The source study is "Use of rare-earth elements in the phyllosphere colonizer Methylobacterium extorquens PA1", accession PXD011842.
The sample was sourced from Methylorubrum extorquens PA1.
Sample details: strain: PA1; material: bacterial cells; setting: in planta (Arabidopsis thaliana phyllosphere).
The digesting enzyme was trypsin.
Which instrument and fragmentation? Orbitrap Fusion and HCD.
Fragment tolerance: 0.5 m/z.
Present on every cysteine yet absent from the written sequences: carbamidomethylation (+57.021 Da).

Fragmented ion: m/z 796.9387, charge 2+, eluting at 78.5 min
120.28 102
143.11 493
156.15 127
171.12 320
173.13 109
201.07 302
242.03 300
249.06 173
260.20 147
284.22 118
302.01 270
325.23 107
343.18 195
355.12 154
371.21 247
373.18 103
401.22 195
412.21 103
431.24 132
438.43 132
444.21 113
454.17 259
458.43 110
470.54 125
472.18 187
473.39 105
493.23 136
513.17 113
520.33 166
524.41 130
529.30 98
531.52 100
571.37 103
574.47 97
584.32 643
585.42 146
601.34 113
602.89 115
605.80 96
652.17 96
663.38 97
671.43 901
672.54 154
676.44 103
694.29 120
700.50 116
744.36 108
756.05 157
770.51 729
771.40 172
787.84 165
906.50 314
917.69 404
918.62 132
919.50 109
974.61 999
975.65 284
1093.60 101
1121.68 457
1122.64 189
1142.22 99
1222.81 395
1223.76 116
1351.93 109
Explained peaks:
260.20 → y2
584.32 → y5
671.43 → y6
770.51 → y7
917.69 → y8
974.61 → y9
1121.68 → y10
1222.81 → y11
171.12 → b2
242.03 → b3
371.21 → b4
472.18 → b5
454.17 → b5-H2O
601.34 → b6-H2O
143.11 → a2
343.18 → a4
444.21 → a5
676.44 → b7 or y12^2+
787.84 → precursor-H2O^2+
585.42 → y5 M+1
672.54 → y6 M+1
771.40 → y7 M+1
918.62 → y8 M+1
975.65 → y9 M+1
1122.64 → y10 M+1
1223.76 → y11 M+1
Top candidate: AVAETFGFVSPVQIK 0.99
Mods: none
Mass error: +1.2 ppm
Explained intensity: 62%
Cleavages seen: 10 of 14
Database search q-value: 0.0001
Precursor neutral mass: 1591.863 Da
Residues whose order the peaks leave open: A1-V2, P11-Q13, I14-K15